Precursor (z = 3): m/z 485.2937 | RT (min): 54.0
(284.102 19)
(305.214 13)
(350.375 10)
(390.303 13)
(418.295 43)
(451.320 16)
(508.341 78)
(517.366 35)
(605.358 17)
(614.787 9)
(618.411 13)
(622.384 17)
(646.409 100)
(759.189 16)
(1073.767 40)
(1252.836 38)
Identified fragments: 451.32 y1, 508.34 y2, 622.38 y3, 418.30 b1, 517.37 b2, 646.41 b3, 605.36 y3-NH3, 390.30 a1, 618.41 a3, 305.21 tag ion
Best match: [TMTpro]-IVEWNGK[TMTpro] (confidence 99%)
Modifications: a TMTpro tag on the N-terminus and a TMTpro tag on K7
Elemental formula: C55[13C]14H110N12[15N]4O17
Theoretical neutral mass: 1452.8586 Da
Precursor mass error: +0.5 ppm
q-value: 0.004
Source protein: Lysosome membrane protein 2 (SCARB2, Q14108)
Protein positions: 228-234
Precursor neutral mass: 1452.859 Da
Residues whose order the peaks leave open: none

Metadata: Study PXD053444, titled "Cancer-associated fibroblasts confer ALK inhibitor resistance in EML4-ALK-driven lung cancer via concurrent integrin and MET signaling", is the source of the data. organism=Homo sapiens. Conditions of this sample: run type: fraction series; extract: whole proteome (no phospho-enrichment); tmt channels: vehicle (DMSO) or ALK inhibitor (AL1), monoculture or coculture with fibroblasts, 4 replicates each; fraction: 20. The peptides result from digestion with trypsin. Data were collected on Q Exactive.